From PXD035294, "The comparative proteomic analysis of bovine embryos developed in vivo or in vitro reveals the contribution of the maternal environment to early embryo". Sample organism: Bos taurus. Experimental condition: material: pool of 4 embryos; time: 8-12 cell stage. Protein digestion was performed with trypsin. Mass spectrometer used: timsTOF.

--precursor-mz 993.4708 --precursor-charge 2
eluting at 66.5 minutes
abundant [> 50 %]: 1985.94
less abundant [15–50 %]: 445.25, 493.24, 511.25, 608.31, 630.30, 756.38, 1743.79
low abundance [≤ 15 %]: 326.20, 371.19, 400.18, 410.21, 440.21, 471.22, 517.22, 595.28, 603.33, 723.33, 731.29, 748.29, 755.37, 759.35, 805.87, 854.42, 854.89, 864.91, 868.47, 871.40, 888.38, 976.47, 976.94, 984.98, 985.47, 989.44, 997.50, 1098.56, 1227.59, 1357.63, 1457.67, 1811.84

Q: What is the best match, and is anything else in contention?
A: EIQSATEETELFYNRGV, 0.99

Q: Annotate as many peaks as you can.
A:
371.19  b3+
440.21  b4-H2O+
445.25  y4+
511.25  b5-H2O+
608.31  y5+
630.30  b6+
755.37  y6+
759.35  b7+
868.47  y7+
888.38  b8+
989.44  b9+
997.50  y8+
1098.56  y9+
1227.59  y10+
1457.67  y12+
1743.79  y15+
1811.84  b15+
1985.94  parent+

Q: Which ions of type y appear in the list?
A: y4, y5, y6, y7, y8, y9, y10, y12 and y15.

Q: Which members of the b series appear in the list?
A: b3, b6, b7, b8, b9 and b15.

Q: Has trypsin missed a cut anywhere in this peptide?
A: Yes: after R15 (1 in all).

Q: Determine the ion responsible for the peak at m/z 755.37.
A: The ion y6+ accounts for m/z 755.37: the last 6 residues (FYNRGV), charge 1+.